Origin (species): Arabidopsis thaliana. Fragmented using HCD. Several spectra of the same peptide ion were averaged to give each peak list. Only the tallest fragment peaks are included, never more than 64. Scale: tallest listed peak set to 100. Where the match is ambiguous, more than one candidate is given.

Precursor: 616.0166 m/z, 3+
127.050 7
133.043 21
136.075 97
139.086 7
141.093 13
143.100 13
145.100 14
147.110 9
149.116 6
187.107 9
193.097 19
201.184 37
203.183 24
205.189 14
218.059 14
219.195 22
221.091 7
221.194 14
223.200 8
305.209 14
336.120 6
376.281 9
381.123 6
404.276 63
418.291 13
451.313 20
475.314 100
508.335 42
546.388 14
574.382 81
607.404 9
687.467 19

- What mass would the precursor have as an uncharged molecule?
  Neutral mass = 3 × (m/z − 1.00728) = 1845.028 Da.

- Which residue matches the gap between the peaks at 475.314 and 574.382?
  The spacing of 99.068 matches valine (V), whose residue mass is 99.068.

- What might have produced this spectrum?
  [+304.2054]-VAVIC[+57.0215]GYGDVGK[+304.2054] - very high

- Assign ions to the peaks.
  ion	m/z
immonium C(cam)	133.043
immonium Y	136.075
int. GY-CO	193.097
int. C[+57.0215]G	218.059
int. GY	221.091
intact tag	305.209
int. YGD	336.120
a1+	376.281
int. C[+57.0215]GY	381.123
b1+	404.276
y1+	451.313
b2+	475.314
y2+	508.335
a3+	546.388
b3+	574.382
y3+	607.404
b4+	687.467

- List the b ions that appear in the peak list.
  b1, b2, b3 and b4.

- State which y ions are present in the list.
  y1, y2 and y3.

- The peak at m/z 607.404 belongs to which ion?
  Assignment for m/z 607.404: y3+, i.e. the last 3 residues (VGK), charge 1+.

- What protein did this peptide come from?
  Adenosylhomocysteinase 1 (SAHH1, O23255), residues 264 to 275; the same sequence is also encoded elsewhere (other genes: 1).